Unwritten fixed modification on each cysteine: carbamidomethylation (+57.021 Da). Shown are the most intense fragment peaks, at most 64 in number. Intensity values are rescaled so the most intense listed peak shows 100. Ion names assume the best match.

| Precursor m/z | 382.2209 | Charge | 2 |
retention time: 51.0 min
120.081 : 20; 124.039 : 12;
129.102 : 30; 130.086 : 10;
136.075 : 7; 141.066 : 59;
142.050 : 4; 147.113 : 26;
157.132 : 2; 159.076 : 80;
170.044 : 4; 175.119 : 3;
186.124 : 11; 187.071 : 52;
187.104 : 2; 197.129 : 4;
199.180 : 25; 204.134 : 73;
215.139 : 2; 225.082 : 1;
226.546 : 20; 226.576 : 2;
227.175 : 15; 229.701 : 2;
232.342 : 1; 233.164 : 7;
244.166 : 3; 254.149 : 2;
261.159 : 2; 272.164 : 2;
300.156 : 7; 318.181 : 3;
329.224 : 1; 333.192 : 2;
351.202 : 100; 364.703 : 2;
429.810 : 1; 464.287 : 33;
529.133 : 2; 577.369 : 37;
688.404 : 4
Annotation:
147.11 → y1 +K
204.13 → y2 +G
351.20 → y3 +F
464.29 → y4 +I
577.37 → y5 +L
187.07 → b2 +GE
300.16 → b3 +L
129.10 → y1-H2O
130.09 → y1-NH3
186.12 → y2-H2O
187.10 → y2-NH3
333.19 → y3-H2O
688.40 → y6-H2O
159.08 → a2
199.18 → internal LI-CO
227.18 → internal LI
233.16 → internal IF-CO
261.16 → internal IF
318.18 → internal IFG
120.08 → imm F
Candidate: GELIFGK - 0.99
Mods: none
Molecular formula: C36H58N8O10
Mass error: -0.4 ppm
Bonds covered: 5 of 6
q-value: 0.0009
From protein: Purine nucleoside phosphorylase (CBS1_08990, A0ABX5QTJ5)
Protein positions: 68-74
Organism: Fervidobacterium changbaicum
Precursor neutral mass: 762.427 Da

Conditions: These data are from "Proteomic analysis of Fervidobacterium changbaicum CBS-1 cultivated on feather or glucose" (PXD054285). The sample was obtained from Fervidobacterium changbaicum. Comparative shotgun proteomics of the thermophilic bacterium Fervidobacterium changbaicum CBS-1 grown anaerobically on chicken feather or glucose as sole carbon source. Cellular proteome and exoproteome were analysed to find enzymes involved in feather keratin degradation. Protease for the digest: trypsin. Data were collected on Orbitrap Exploris 480.